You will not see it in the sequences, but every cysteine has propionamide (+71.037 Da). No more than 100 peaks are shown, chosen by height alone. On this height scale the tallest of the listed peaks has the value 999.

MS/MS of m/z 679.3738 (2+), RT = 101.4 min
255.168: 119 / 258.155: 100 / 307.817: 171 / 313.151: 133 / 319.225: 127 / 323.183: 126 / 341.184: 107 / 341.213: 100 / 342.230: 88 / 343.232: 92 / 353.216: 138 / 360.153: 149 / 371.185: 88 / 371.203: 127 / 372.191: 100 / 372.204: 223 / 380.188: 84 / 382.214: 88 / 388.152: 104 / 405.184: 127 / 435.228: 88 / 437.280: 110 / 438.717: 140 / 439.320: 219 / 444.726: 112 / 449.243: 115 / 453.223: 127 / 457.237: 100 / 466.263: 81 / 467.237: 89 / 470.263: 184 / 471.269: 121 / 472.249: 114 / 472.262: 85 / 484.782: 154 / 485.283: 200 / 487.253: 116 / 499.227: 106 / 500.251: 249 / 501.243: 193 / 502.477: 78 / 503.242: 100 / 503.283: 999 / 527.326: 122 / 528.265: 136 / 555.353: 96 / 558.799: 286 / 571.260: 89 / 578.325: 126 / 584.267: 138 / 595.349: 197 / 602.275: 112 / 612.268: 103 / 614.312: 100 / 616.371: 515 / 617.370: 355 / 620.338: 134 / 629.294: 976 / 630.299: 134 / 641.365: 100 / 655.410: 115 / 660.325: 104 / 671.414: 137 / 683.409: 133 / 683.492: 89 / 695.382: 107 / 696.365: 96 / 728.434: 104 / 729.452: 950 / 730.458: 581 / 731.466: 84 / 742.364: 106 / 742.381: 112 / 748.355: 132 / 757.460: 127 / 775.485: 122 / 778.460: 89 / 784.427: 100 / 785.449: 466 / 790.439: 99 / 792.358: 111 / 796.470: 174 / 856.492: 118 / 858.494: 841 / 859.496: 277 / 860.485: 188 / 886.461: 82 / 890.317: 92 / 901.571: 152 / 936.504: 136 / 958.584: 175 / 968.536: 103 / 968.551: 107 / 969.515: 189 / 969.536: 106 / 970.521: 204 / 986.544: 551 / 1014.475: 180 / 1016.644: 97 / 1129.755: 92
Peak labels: 503.283 [y4] | 616.371 [y5] | 729.452 [y6] | 858.494 [y7] | 986.544 [y8] | 372.191 [b3] | 500.251 [b4] | 629.294 [b5] | 742.381 [b6] | 969.515 [b8] | 968.536 [y8-H2O] | 969.536 [y8-NH3] | 558.799 [y9-NH3 2+] | 612.268 [b5-NH3] | 470.263 [int ELLN] | 471.269 [int ELLN iso1] | 617.370 [y5 iso1] | 630.299 [b5 iso1] | 730.458 [y6 iso1] | 731.466 [y6 iso2] | 859.496 [y7 iso1] | 970.521 [b8 iso1]
Interpretation: (-18.01)-ELFQELLNLEK
Certainty: 75%

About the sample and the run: The analysed material came from Homo sapiens. Recorded for this sample: material: cerebral cortex; clinical group: Alzheimer disease; extract: sarkosyl-insoluble fraction. The proteins were cleaved with trypsin. Instrument = timsTOF Pro.